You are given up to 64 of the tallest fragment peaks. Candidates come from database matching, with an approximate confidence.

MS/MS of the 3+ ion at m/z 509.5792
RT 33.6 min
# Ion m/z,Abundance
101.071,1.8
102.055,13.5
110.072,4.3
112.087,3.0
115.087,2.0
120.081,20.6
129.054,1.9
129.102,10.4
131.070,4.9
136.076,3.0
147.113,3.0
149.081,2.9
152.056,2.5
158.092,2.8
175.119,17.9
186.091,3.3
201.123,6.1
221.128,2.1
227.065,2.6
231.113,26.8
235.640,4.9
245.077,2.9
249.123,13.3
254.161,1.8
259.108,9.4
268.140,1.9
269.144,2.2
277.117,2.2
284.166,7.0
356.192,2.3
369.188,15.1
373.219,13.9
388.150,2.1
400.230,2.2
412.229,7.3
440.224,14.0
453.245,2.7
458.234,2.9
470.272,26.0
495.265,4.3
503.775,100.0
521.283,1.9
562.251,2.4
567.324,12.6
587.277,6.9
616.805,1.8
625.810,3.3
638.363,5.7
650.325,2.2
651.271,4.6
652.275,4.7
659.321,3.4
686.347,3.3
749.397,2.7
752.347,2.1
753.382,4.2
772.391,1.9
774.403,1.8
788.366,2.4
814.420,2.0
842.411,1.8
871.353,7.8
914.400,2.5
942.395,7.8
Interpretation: EFEDPRDAPPPTR
Probability: 0.99
Runners-up: none in contention
Chemical formula: C66H99N19O23 | Error: -0.2 ppm | Intensity explained: 70% | Backbone bonds with an ion: 8 of 12 | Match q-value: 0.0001 | From protein: U1 small nuclear ribonucleoprotein 70 kDa (SNRNP70, P08621) | Residues: 47-59 | Organism: Homo sapiens | Observed mass: 1525.716 Da | Order not fixed by the main ion series: E1-F2, E3-D4, P5-R6, P11-T12
Fragment ions: 102.055 a1, 112.087 immonium R-NH3, 120.081 immonium F, 158.092 y1-NH3, 175.119 y1, 227.065 int. ED-H2O, 235.640 y4++, 245.077 int. ED, 249.123 a2, 254.161 int. PR, 259.108 b2-H2O, 277.117 b2, 284.166 y5++, 356.192 y3-NH3, 369.188 int. DPR, 373.219 y3, 388.150 b3-H2O, 440.224 int. PRDA, 453.245 y4-NH3, 470.272 y4, 495.265 y9-NH3++, 503.775 y9++, 567.324 y5, 616.805 y11-H2O++, 625.810 y11++, 638.363 y6, 753.382 y7, 871.353 b7-H2O, 942.395 b8-H2O

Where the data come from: The sample was sourced from Homo sapiens. Experimental condition: extract: RIME chromatin immunoprecipitation. Proteolysis: trypsin. Note that the data were acquired on Q Exactive with HCD fragmentation.